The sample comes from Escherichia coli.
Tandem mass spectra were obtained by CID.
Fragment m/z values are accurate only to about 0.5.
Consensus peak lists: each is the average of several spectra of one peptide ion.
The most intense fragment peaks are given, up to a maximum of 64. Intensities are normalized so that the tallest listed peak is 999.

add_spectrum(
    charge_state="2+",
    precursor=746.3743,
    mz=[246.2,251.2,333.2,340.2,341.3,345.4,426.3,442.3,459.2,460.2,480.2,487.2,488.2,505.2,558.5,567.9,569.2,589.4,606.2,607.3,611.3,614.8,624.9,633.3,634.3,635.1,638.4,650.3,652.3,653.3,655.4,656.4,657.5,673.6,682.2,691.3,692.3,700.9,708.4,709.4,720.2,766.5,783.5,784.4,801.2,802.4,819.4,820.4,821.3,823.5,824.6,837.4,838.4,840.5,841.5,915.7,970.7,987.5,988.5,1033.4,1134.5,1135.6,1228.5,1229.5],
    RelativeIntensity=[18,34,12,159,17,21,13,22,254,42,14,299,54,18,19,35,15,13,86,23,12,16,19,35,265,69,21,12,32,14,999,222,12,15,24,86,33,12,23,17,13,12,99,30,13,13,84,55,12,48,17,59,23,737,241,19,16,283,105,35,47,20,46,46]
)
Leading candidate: EPMFFGQPVNVAR - 99%
Elemental formula: C68H102N18O18S | Calculated monoisotopic mass: 1490.7340 Da
Peak annotations: 246.2 y(2) | 345.4 y(3) | 459.2 y(4) | 655.4 y(6) | 783.5 y(7) | 840.5 y(8) | 987.5 y(9) | 1134.5 y(10) | 567.9 y(10)++ | 633.3 y(11)++ | 652.3 b(5) | 837.4 b(7) | 1033.4 b(9) | 442.3 y(4)-NH3 | 638.4 y(6)-NH3 | 823.5 y(8)-NH3 | 340.2 b(3)-H2O | 487.2 b(4)-H2O | 634.3 b(5)-H2O | 691.3 b(6)-H2O | 819.4 b(7)-H2O | 1228.5 b(11)-H2O | 460.2 y(4) isotope | 653.3 b(5) isotope | 656.4 y(6) isotope | 784.4 y(7) isotope | 824.6 y(8)-NH3 isotope | 838.4 b(7) isotope | 841.5 y(8) isotope | 988.5 y(9) isotope | 1135.6 y(10) isotope